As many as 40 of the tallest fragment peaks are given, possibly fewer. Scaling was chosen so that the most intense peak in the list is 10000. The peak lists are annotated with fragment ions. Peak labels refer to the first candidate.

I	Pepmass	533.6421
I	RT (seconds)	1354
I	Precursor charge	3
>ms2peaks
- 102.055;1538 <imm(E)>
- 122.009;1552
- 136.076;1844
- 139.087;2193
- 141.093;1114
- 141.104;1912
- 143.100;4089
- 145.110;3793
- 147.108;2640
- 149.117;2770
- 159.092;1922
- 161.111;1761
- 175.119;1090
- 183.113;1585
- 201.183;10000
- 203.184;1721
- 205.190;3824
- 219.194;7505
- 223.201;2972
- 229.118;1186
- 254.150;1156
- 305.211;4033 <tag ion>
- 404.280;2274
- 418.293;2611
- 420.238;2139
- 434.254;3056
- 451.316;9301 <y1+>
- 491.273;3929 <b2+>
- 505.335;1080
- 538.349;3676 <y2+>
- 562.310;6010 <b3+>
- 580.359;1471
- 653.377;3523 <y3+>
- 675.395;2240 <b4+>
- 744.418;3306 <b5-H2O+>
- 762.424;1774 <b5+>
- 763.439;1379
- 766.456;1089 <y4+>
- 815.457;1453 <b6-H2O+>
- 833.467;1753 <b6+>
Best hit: (itraq8)-GEALSALDSK(itraq8)
Confidence: firm
Theoretical neutral mass: 1597.9137 Da
Precursor mass error: -5.7 ppm
Bonds covered: 8 of 9
Precursor neutral mass: 1597.904 Da
Residues whose order the peaks leave open: G1-E2

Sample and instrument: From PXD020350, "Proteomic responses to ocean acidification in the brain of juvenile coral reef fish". Sample: Acanthochromis polyacanthus. Recorded for this sample: material: whole brain; time: juvenile, 5 weeks old; extract: protein, tryptic peptides, SCX fractionated; mixed channels: control and elevated CO2 (short-term, long-term, inter-generational) for sensitive and tolerant parental phenotypes. Protease used: trypsin. Data were collected on Q Exactive HF.